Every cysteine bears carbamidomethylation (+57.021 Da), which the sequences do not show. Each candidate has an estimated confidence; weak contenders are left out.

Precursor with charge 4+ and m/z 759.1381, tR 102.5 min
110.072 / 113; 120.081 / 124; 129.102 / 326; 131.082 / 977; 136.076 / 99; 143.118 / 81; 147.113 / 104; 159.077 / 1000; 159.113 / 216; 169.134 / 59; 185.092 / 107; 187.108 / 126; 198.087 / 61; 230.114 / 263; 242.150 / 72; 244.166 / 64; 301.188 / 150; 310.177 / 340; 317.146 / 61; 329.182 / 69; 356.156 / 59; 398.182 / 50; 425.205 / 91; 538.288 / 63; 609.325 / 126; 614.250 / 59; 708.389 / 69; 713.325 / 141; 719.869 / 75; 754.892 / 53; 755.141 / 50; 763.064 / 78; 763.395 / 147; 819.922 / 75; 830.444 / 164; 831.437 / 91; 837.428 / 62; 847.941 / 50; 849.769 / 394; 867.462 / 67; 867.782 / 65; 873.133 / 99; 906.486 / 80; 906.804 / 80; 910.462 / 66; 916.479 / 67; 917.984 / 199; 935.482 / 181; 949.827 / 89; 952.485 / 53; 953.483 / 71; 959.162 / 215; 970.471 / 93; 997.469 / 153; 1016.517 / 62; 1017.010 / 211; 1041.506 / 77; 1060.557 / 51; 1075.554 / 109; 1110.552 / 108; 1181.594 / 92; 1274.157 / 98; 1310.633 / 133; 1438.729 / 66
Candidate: SAASGIPYHSEVPVSLKEAICEVALDYK - 99%
Mods: only the fixed ones
Mass error: +2.2 ppm
Source protein: Spectrin beta chain, non-erythrocytic 1 (Sptbn1, Q62261)
Species: Mus musculus
Measured neutral mass: 3032.523 Da
Order taken from the database: S1-A2, G5-I6, P7-Y8, S10-V12, P13-V14, S15-L16
Assignments:
110.072  imm. H
129.102  y1-H2O+
131.082  a2+
136.076  imm. Y
147.113  y1+
159.077  b2+
159.113  VS-CO internal
187.108  VS internal
230.114  b3+
310.177  y2+
317.146  b4+
329.182  KEA internal
356.156  b5-H2O+
398.182  PYH internal
425.205  y3+
538.288  y4+
609.325  y5+
708.389  y6+
713.325  PYHSEV internal
719.869  y12++
754.892  precursor-NH3++++
755.141  precursor-NH3++++ isotope
763.064  y20+++
763.395  y20+++ isotope
819.922  y14++
837.428  y7+
849.769  y22+++
917.984  y16++
935.482  y25+++
953.483  b19-H2O++
959.162  y26+++
997.469  y8+
1075.554  y19++
1110.552  y9+
1181.594  y10+
1274.157  y22++
1310.633  y11+
1438.729  y12+

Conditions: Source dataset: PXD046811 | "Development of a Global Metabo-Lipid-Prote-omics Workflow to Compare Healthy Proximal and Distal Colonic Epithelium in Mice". organism=Mus musculus. Proximal and distal colonic epithelium of healthy wild-type mice were compared using a combined metabolomics, lipidomics and proteomics workflow. Each colon region was sampled from four mice in three biopsies each. The proteomics data are label-free. The sample: genotype: wild type; health: healthy. Digestion protease: trypsin. Instrument: Q Exactive HF-X, HCD.